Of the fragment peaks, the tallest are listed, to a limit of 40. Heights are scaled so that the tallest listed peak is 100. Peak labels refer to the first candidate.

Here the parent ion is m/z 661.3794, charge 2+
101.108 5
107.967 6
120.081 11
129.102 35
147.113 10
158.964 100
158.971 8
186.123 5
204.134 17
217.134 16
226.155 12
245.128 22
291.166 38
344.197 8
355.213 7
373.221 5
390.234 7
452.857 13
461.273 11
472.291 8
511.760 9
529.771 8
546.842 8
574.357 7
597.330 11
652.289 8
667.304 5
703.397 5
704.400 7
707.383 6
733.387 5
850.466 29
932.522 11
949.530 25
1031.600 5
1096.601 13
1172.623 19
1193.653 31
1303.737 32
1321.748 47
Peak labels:
y1: 147.113
y2: 204.134
y3: 291.166
y4: 390.234
y5: 461.273
y6: 574.357
y7: 703.397
y8: 850.466
y9: 949.530
y10: 1096.601
y11: 1193.653
y11²⁺: 597.330
b2: 226.155
b3: 373.221
b4: 472.291
b8: 932.522
b9: 1031.600
y1-H2O: 129.102
y2-H2O: 186.123
b3-H2O: 355.213
a1: 101.108
precursor: 1321.748
internal PF-CO: 217.134
internal PF: 245.128
internal PFV: 344.197
internal PFVFEL: 733.387
immonium F: 120.081
Suggested sequence: KPFVFELAVSGK
Confidence in the match: 99%
Competing matches: none
Elemental formula: C64H100N14O16 | Precursor mass error: +0.1 ppm | Bonds covered: 11 of 11 | Species: Nitrososphaera viennensis | Measured neutral mass: 1320.744 Da | Order taken from the database: none

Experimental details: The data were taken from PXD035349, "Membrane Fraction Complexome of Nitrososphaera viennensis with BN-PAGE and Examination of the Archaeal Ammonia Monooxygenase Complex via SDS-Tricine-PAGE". Species sampled: Nitrososphaera viennensis EN76. The study characterises the membrane protein complexes of the ammonia-oxidizing archaeon Nitrososphaera viennensis to determine the subunit composition of the ammonia monooxygenase (AMO) complex. Membrane proteins from bioreactor-grown cells were separated by blue native PAGE, and gel bands were analysed by proteomics. The main AMO band was further resolved by SDS-Tricine-PAGE, and an AmoC band was digested with trypsin, chymotrypsin or GluC to distinguish AmoC homologs. The sample: strain: EN76; material: membrane fraction; medium: freshwater medium with ammonium chloride and pyruvate; setting: continuous bioreactor culture; extract: n-dodecyl-beta-D-maltoside solubilised membrane proteins, gel bands. Protease used: trypsin. Recorded on Q Exactive HF. The software merged each recognised isotope cluster into one peak at charge 1.